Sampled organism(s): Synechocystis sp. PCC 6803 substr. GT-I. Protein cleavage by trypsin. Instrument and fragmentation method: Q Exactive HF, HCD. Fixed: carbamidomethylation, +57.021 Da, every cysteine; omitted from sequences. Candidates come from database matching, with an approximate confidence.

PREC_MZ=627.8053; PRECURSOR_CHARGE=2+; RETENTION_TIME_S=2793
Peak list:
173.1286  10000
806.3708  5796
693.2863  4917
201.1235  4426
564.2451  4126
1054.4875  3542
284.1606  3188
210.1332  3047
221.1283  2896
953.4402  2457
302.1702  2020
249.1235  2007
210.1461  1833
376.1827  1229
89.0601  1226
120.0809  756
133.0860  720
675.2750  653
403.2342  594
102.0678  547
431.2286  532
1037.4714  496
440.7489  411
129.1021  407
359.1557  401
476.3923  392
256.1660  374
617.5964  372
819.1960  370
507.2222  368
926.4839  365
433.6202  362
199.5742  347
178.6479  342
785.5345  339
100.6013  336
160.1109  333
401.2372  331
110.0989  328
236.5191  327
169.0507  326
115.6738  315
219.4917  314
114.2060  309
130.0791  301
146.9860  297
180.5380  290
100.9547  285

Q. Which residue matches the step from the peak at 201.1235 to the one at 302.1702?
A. Spacing 101.0467 -> threonine (T), residue mass 101.0477.

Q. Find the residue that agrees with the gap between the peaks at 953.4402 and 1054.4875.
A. Taking the difference yields 101.0473, in agreement with threonine (T), residue mass 101.0477.

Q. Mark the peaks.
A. 376.1827 y3 | 507.2222 y4 | 564.2451 y5 | 693.2863 y6 | 806.3708 y7 | 953.4402 y8 | 1054.4875 y9 | 201.1235 b2 | 302.1702 b3 | 129.1021 y1-H2O | 359.1557 y3-NH3 | 675.2750 y6-H2O | 284.1606 b3-H2O | 431.2286 b4-H2O | 173.1286 a2 | 221.1283 int. TF-CO | 249.1235 int. TF | 120.0809 immonium F

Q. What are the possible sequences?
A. SLTFLEGMNDK
Confidence: 0.99

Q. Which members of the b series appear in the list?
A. b2 and b3.

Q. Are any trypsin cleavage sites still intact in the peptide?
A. None present.